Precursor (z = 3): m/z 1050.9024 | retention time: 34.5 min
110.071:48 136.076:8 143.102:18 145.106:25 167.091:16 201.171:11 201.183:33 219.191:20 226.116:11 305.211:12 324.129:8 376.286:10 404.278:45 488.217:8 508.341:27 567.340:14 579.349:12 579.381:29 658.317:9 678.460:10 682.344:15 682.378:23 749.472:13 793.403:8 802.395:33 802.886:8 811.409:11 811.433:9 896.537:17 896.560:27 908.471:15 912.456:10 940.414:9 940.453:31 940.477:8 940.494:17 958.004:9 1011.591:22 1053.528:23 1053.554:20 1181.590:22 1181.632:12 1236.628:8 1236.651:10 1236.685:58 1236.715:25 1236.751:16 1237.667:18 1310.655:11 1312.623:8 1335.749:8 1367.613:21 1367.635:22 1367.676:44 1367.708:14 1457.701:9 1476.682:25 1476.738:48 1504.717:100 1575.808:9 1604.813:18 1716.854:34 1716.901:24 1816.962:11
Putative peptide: [+304.2054]-VYDEELQEGHVLVVPQN[+0.9840]FAVAGK[+304.2054], 0.75 / [+304.2054]-VYDEELQEGHVLVVPQ[+0.9840]NFAVAGK[+304.2054], 0.20
These differ only in where the modification sits.
Precursor neutral mass: 3149.685 Da
Peaks accounted for (top candidate):
- y2, 508.341
- y3, 579.381
- y5, 749.472
- y6, 896.560
- y7, 1011.591
- y9, 1236.685
- y10, 1335.749
- b1, 404.278
- b2, 567.340
- b3, 682.378
- b4, 811.409
- b5, 940.453
- b6, 1053.528
- b7, 1181.590
- b8, 1310.655
- b9, 1367.676
- b10, 1504.717
- b11^2, 802.395
- b12, 1716.854
- b13^2, 908.471
- b14^2, 958.004
- b4-H2O, 793.403
- a1, 376.286
- a5, 912.456
- int(PQ), 226.116
- int(EGH), 324.129
- int(PQN[+0.9840]FAV), 658.317
- imm. H, 110.071
- imm. Y, 136.076
- tag ion, 305.211

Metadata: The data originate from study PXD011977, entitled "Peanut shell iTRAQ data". The origin of the sample is Arachis hypogaea. Recorded for this sample: run type: fraction series; material: shell; extract: high-pH reversed-phase peptide fraction; itraq channels: mixed treatment conditions. Proteins were digested with trypsin. Spectra were acquired on TripleTOF 5600.